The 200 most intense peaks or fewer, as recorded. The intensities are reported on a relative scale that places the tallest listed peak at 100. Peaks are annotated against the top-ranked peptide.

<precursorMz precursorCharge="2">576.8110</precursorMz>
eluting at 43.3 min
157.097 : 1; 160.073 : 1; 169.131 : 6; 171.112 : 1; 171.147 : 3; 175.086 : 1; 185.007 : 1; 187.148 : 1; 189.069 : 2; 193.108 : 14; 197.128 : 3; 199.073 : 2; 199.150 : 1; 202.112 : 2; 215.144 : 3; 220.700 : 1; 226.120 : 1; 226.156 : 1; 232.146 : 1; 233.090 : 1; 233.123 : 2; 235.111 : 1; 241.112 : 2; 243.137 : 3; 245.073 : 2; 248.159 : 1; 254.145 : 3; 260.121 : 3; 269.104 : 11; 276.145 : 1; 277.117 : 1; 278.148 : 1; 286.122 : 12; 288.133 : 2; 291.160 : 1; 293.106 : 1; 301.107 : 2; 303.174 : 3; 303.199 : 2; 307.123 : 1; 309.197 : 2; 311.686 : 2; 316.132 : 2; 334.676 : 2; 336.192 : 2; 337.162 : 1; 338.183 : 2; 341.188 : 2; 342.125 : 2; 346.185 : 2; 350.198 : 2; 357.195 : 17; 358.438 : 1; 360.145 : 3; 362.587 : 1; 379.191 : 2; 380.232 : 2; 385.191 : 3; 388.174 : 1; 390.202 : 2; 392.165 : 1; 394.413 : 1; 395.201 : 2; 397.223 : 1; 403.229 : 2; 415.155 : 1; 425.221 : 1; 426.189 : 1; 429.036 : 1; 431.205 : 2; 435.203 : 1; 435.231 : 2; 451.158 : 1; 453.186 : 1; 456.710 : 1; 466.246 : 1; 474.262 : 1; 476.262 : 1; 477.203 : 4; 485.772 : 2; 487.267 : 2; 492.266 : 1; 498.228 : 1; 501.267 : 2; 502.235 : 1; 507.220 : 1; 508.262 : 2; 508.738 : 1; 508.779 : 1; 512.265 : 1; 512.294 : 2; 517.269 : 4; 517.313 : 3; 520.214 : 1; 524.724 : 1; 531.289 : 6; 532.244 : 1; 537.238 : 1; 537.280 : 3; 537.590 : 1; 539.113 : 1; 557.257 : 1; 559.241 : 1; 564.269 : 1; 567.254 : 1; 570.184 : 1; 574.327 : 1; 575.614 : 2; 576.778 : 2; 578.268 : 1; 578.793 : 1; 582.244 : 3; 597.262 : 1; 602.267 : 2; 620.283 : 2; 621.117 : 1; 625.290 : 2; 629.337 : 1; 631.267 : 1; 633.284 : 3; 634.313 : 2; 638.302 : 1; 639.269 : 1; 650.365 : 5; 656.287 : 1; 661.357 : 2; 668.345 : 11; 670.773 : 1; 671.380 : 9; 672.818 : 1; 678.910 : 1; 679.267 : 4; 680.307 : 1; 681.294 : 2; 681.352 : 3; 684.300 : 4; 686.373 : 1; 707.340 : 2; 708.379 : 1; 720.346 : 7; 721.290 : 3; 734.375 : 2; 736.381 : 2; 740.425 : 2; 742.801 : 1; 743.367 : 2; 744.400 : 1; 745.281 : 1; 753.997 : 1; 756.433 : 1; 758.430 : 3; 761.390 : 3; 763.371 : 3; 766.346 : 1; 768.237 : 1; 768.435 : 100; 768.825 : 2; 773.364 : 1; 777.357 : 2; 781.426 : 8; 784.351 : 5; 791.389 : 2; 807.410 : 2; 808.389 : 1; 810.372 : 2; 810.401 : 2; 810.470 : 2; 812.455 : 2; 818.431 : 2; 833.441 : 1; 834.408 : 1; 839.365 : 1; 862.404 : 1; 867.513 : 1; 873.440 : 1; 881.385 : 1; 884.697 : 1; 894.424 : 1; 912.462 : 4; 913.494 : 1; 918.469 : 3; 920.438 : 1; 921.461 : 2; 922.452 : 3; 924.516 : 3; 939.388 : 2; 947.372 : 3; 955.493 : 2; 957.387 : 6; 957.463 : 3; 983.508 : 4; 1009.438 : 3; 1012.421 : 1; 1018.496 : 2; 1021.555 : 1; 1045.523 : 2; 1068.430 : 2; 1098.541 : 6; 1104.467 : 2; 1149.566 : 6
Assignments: -
Candidate sequences: not identified
Precursor neutral mass: 1151.607 Da

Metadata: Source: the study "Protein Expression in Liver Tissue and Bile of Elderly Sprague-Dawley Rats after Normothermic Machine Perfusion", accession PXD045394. organism=Rattus norvegicus. The study asks how donor age affects liver graft quality during normothermic ex vivo machine perfusion. Livers from 3- and 12-month-old rats were either perfused for 6 hours at 37 °C or kept in static cold storage as reference (6 per group). Liver tissue and bile after perfusion were analysed by label-free proteomics. Sample conditions: strain: Sprague-Dawley; material: liver tissue. The protease here was trypsin. Spectrometer: impact II.